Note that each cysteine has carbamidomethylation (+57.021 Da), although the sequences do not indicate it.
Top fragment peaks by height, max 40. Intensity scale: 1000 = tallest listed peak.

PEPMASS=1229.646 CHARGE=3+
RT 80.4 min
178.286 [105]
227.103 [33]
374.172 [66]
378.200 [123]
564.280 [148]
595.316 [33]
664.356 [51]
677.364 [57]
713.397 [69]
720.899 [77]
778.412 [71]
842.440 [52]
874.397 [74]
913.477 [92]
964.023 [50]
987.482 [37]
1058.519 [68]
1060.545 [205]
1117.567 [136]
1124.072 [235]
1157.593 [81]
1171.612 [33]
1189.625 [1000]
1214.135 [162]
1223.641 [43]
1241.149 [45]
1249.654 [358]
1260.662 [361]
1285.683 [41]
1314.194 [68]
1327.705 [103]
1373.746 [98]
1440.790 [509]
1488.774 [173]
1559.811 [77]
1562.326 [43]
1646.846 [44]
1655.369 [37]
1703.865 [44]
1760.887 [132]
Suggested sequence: KASQNAIEAFGPLLPEFLGGSADLAPSNLTLWSGSK (confidence 0.99)
Elemental formula: C167H260N42O52 | Calculated monoisotopic mass: 3685.8992 Da | Backbone bonds with an ion: 19 of 35 | Species: Escherichia coli
Peaks accounted for:
178.286 [105] ?
227.103 [33] internal PE
374.172 [66] internal PEF
378.200 [123] y(4)
564.280 [148] y(5)
595.316 [33] y(11)(2+)
664.356 [51] b(13)(2+)
677.364 [57] y(6)
713.397 [69] b(7)
720.899 [77] b(14)(2+)
778.412 [71] y(7)
842.440 [52] b(8)
874.397 [74] ?
913.477 [92] b(9)
964.023 [50] b(18)(2+)
987.482 [37] ?
1058.519 [68] ?
1060.545 [205] b(10)
1117.567 [136] b(11)
1124.072 [235] y(22)(2+)
1157.593 [81] b(23)(2+)
1171.612 [33] y(11)-H2O
1189.625 [1000] y(11)
1214.135 [162] b(24)(2+)
1223.641 [43] precursor-H2O(3+)
1241.149 [45] b(25)-NH3(2+)
1249.654 [358] b(25)(2+)
1260.662 [361] y(12)
1285.683 [41] y(25)(2+)
1314.194 [68] y(26)(2+)
1327.705 [103] b(13)
1373.746 [98] y(13)
1440.790 [509] b(14)
1488.774 [173] y(14)
1559.811 [77] y(15)
1562.326 [43] b(31)(2+)
1646.846 [44] y(16)
1655.369 [37] b(32)(2+)
1703.865 [44] y(17)
1760.887 [132] y(18)

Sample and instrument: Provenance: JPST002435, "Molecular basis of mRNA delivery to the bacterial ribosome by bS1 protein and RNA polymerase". Sample source (organism): Escherichia coli. The sample: fraction: peptide SEC fraction 6. Protein cleavage by trypsin. Tandem mass spectra were obtained on Orbitrap Fusion Lumos by means of HCD fragmentation.